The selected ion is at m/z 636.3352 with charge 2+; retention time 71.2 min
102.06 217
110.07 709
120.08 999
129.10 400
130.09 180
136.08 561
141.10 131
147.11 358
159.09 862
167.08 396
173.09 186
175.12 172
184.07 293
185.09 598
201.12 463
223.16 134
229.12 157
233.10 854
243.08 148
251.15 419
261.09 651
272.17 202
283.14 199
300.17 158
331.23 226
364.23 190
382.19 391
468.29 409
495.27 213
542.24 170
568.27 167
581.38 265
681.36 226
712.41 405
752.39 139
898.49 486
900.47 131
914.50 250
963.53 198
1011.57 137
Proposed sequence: EMLWMLHLAK
Reliability: 99%
Monoisotopic mass: 1270.6566 Da; Matched intensity: 63%; Bonds covered: 7 of 9; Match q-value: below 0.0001; Observed mass: 1270.656 Da; Stretches of unproven order: E1-M2, L8-A9
Peak identities: {"102.06": "a1", "110.07": "imm(H)", "129.10": "y1-H2O", "130.09": "y1-NH3", "147.11": "y1", "159.09": "imm(W)", "201.12": "y2-NH3", "223.16": "LH-CO internal", "233.10": "a2", "243.08": "b2-H2O", "251.15": "LH internal", "261.09": "b2", "300.17": "LW internal", "331.23": "y3", "364.23": "LHL internal", "382.19": "MLH internal", "468.29": "y4", "495.27": "MLHL internal", "542.24": "b4-H2O", "581.38": "y5", "712.41": "y6", "898.49": "y7", "1011.57": "y8"}

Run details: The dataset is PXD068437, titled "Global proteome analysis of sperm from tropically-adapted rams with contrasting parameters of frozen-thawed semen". organism=Ovis aries. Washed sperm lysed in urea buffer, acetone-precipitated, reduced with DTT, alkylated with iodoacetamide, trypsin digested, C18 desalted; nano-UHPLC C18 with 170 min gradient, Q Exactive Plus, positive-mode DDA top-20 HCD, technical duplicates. Sample conditions: strain: hair sheep. The proteins had been digested by trypsin. The mass spectrometer used for acquisition was Q Exactive Plus.